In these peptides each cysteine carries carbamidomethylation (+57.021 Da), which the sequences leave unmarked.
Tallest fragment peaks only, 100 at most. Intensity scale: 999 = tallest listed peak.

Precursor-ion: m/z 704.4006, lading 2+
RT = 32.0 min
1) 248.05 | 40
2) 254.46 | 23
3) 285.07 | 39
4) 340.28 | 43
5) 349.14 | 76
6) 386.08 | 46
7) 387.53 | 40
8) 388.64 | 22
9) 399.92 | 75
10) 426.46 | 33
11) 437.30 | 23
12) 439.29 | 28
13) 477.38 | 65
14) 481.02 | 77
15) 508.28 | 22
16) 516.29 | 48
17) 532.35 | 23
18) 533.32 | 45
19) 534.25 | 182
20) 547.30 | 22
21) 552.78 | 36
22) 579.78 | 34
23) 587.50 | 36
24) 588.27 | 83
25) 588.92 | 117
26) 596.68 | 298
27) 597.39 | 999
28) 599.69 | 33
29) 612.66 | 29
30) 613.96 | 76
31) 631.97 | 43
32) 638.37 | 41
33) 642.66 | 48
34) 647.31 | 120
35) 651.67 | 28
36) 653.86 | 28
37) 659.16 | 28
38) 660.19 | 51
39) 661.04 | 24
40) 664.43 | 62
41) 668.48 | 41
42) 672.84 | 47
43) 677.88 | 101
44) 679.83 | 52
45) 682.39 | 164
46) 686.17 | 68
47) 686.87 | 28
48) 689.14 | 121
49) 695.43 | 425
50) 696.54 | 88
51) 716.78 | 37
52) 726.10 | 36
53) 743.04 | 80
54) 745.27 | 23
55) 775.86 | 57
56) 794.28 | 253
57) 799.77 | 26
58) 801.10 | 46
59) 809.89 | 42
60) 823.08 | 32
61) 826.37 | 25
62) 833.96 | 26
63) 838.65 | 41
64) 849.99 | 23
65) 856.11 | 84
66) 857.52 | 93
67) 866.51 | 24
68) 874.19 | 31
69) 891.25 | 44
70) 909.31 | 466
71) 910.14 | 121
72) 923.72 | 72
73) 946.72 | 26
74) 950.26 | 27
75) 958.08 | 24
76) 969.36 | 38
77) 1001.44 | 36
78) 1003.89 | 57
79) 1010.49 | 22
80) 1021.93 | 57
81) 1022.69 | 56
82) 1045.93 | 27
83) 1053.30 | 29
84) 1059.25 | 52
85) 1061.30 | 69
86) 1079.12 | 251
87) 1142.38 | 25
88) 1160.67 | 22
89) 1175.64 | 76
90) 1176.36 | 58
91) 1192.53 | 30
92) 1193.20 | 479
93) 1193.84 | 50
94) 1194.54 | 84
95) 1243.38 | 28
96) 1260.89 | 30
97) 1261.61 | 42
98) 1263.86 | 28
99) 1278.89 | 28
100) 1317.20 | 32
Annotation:
* 597.39 = y11^2
* 1193.20 = y11
* 909.31 = y8
* 695.43 = p-H2O^2
* 794.28 = y7
* 534.25 = y5
* 910.14 = y8 isotope
* 647.31 = y6
* 856.11 = b8-H2O
* 588.27 = y11-H2O^2
* 743.04 = b7-H2O
* 481.02 = b5-H2O
* 349.14 = y3
* 386.08 = b4
* 891.25 = y8-H2O
* 1261.61 = b12
* 248.05 = y2
* 874.19 = b8
* 1142.38 = b11-H2O
Candidates: {"TINGLDFIGKTTK": "very high"}
Modifications: none
Calculated mass: 1406.7769 Da
Precursor error: +6.9 ppm
Bond coverage: 9 of 12
From protein: Ribonuclease Z (rnz, A0A2T5IKC1)
Order not shown by the fragments: T1-I2, N3-G4, G9-K10

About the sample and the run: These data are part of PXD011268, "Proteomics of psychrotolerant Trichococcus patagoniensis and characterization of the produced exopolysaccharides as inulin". Species: Trichococcus patagoniensis. Sample details: strain: DSM 18806T; material: cells; treatment: growth at 30 °C; extract: French press lysate, in-gel tryptic digest; fraction: gel slice c. Proteolytic enzyme: trypsin. MS/MS on LTQ Orbitrap, fragmentation by CID. Expect fragment mass errors of up to 0.5 m/z.